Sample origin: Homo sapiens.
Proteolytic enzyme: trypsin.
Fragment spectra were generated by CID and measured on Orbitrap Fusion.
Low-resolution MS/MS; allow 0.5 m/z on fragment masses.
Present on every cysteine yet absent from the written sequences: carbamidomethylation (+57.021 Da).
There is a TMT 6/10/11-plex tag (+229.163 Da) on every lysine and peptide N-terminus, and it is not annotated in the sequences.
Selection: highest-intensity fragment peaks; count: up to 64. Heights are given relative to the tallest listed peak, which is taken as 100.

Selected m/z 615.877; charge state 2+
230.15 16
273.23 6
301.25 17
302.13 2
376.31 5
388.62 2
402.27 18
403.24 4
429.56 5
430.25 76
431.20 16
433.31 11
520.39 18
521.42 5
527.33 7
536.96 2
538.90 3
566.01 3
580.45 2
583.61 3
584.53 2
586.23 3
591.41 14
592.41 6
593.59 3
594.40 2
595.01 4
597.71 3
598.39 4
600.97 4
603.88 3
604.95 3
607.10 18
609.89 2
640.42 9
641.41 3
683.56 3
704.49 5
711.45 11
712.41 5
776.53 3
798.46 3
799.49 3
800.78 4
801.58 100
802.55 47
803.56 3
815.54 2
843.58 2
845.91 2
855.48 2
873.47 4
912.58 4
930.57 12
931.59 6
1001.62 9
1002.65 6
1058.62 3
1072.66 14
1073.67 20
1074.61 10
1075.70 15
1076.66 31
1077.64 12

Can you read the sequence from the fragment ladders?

From precursor m/z 615.877 and charge 2+, the neutral mass comes to 1229.739 Da.

From the C-terminus, the y series, with water plus one proton (19.018) as its origin:
y1 376.31: +357.29 = K(+229.16)
y2 433.31: +57.00 = G
y3 520.39: +87.08 = S
y4 591.41: +71.02 = A
y5 704.49: +113.08 = L/I
y6 801.58: +97.09 = P
y7 930.57: +128.99 = E
Last y ion to MH+: 300.18 = A with the terminal +229.16

b series, N-terminal end first, starting from the mass of a proton (1.007):
b1 301.25: +300.24 = A with the terminal +229.16
b2 430.25: +129.00 = E
b3 527.33: +97.08 = P
b4 640.42: +113.09 = L/I
b5 711.45: +71.03 = A
b6 798.46: +87.01 = S
b7 855.48: +57.02 = G
Final b -> MH+ less water: 357.26 = K(+229.16)

matched_peptide = AEPLASGK; calculated_mass = 1229.739 Da. Telling L from I takes more than these masses.

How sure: high
Fragment ions: 273.23 -> a1 | 301.25 -> b1 | 376.31 -> y1 | 402.27 -> a2 | 430.25 -> b2 | 431.20 -> b2+i | 433.31 -> y2 | 520.39 -> y3 | 521.42 -> y3+i | 527.33 -> b3 | 591.41 -> y4 | 592.41 -> y4+i | 607.10 -> precursor-H2O^2 | 640.42 -> b4 | 641.41 -> b4+i | 704.49 -> y5 | 711.45 -> b5 | 712.41 -> b5+i | 798.46 -> b6 | 801.58 -> y6 | 802.55 -> y6+i | 855.48 -> b7 | 912.58 -> y7-H2O | 930.57 -> y7 | 931.59 -> y7+i